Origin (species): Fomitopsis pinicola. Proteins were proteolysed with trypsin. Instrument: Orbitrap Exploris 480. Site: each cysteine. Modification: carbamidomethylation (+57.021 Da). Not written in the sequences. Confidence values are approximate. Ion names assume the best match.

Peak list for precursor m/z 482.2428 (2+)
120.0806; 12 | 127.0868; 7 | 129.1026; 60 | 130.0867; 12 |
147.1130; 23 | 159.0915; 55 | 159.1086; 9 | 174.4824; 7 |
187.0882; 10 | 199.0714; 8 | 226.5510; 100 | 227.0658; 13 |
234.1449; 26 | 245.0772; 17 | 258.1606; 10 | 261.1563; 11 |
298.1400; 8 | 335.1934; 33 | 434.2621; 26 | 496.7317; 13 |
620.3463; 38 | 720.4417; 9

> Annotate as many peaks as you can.
147.1130 → y1 +K
234.1449 → y2 +S
335.1934 → y3 +T
434.2621 → y4 +V
620.3463 → y5 +W
245.0772 → b2 +ED
129.1026 → y1-H2O
130.0867 → y1-NH3
227.0658 → b2-H2O
159.0915 → imm W

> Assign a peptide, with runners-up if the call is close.
EDVWVTSK (almost certain, 99%)